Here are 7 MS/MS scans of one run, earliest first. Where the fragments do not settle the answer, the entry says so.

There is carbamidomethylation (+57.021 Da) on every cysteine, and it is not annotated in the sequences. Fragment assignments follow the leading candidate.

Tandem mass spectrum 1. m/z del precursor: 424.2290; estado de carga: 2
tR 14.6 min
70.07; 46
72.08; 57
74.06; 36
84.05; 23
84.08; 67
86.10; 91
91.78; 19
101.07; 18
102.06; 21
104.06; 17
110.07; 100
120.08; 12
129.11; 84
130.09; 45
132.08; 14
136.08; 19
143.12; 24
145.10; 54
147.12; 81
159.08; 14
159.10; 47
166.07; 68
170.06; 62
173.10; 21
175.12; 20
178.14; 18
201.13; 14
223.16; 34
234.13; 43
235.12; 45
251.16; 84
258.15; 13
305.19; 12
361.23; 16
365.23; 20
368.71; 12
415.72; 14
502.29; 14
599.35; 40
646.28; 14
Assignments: none made
What it could be: no reliable match

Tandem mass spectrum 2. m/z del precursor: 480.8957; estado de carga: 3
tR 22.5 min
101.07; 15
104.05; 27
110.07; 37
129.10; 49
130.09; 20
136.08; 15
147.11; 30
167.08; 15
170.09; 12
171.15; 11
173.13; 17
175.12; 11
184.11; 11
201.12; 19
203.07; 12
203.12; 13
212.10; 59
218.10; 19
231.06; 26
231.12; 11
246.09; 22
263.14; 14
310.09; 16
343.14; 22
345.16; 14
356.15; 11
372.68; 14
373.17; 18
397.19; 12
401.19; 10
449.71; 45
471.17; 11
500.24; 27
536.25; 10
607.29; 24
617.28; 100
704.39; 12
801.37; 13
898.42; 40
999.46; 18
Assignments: none made
What it could be: no peptide assigned

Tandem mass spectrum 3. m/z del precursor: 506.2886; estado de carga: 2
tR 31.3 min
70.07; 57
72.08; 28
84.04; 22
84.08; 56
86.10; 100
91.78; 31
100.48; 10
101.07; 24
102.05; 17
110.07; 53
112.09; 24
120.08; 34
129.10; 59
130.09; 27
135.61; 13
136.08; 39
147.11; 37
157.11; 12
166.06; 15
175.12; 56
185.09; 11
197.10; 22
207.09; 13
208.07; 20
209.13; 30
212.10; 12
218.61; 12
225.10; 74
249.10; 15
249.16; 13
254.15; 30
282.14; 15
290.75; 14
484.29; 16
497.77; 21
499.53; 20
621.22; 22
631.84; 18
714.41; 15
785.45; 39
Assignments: none made
What it could be: not identified

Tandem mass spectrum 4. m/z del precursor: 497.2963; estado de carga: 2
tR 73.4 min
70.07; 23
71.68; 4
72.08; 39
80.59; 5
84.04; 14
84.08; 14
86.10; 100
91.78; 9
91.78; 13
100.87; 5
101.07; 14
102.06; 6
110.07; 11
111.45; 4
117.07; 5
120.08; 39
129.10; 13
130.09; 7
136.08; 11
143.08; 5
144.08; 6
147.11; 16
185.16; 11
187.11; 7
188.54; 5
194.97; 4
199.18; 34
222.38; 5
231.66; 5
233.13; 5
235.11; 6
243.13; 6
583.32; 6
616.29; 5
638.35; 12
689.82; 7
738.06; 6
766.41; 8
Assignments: none made
What it could be: no reliable match

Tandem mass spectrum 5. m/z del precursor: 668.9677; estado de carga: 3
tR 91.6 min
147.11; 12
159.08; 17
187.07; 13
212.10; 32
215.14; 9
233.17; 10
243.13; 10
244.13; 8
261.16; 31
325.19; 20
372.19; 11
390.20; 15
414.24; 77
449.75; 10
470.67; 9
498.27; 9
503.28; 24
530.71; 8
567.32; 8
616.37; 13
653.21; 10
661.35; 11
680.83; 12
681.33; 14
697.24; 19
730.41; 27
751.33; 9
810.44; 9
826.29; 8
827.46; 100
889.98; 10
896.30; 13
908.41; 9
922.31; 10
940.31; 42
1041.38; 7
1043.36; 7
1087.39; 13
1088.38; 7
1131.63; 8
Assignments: none made
What it could be: unidentified

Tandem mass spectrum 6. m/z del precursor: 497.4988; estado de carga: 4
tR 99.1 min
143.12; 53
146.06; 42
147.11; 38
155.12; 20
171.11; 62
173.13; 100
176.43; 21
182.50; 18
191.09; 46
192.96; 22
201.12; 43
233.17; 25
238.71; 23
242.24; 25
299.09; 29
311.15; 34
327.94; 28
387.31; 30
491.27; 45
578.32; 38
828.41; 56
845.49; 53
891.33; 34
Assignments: none made
What it could be: unknown

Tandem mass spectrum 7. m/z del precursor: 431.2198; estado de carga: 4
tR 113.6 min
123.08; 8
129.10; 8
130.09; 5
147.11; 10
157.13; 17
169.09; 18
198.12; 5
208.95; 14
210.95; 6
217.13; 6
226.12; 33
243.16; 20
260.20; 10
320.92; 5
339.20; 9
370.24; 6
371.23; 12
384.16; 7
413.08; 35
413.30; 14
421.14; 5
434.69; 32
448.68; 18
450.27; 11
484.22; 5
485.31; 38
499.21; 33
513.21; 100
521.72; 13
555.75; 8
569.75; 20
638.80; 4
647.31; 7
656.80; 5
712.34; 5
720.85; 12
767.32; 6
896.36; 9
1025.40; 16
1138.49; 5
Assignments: none made
What it could be: no confident match

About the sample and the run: Sample species: Mus musculus. Recorded for this sample: material: retina; genotype: wild type; health: healthy; time: postnatal day 38; setting: dark rearing to postnatal day 28, then cyclic light rearing for 9 days; sex: male. Digestion: trypsin. Spectra from Q Exactive, fragmentation method HCD.